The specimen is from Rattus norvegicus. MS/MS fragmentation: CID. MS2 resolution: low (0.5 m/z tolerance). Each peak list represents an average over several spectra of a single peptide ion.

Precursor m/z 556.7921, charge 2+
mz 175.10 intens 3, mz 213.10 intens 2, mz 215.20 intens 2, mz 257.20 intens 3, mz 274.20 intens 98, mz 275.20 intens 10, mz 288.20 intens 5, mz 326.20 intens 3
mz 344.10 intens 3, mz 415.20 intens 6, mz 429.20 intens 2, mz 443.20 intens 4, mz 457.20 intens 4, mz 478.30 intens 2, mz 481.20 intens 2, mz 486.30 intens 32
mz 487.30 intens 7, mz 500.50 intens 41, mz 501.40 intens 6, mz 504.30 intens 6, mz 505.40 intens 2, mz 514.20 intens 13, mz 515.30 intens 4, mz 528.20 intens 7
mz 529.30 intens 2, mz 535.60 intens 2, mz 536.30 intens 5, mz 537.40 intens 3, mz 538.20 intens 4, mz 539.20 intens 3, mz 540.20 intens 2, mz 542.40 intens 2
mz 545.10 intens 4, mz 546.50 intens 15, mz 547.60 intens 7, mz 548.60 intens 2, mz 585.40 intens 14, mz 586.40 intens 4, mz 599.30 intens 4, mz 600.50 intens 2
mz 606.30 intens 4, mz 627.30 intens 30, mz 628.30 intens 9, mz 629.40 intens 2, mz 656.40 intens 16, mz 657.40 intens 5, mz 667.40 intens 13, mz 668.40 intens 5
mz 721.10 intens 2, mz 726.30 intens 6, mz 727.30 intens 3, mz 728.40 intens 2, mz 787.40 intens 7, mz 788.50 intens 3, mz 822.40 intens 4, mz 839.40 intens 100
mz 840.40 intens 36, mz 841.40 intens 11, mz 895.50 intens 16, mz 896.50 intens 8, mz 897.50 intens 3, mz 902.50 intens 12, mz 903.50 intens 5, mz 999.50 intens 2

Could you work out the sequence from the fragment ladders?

Precursor at m/z 556.7921 and 2+, hence neutral mass 1111.570 Da.

y series, read from the C-terminus, beginning at water plus a proton (19.018):
y1 175.10: +156.08 = R
y2 274.20: +99.10 = V
y4 486.30: +212.10 = tentatively D + P, or L/I + V, order unknown
y5 585.40: +99.10 = V
y6 656.40: +71.00 = A
y7 787.40: +131.00 = M
y8 902.50: +115.10 = D
y9 999.50: +97.00 = P
Last y -> MH+ (whole peptide): 113.08 = L/I

Stepping through the b ions from the N-terminus, beginning from a proton (1.007):
b 326.20: +325.19 = residues left unassigned
b 457.20: +131.00 = M
b 528.20: +71.00 = A
b 627.30: +99.10 = V
b 839.40: +212.10 = tentatively D + P, or L/I + V, order unknown
How far from the last b ion to MH+ minus water? 255.17 = tentatively R + V, order unknown

Result: LPDMAV<212.10>VR, incomplete where a mass is shown. L = Leu or Ile.

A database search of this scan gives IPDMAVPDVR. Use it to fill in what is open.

Gap 212.10 -> PD (212.080)
Calculated mass 1111.570 Da; observed 1111.570 Da.

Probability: 99%
Annotated peaks:
175.10,y1
257.20,y2-NH3
274.20,y2
326.20,b3
429.20,a4
457.20,b4
486.30,y4
487.30,y4 13C
500.50,y9++
528.20,b5
529.30,b5 13C
585.40,y5
586.40,y5 13C
599.30,a6
627.30,b6
628.30,b6 13C
656.40,y6
657.40,y6 13C
787.40,y7
788.50,y7 13C
839.40,b8
840.40,b8 13C
902.50,y8
903.50,y8 13C
999.50,y9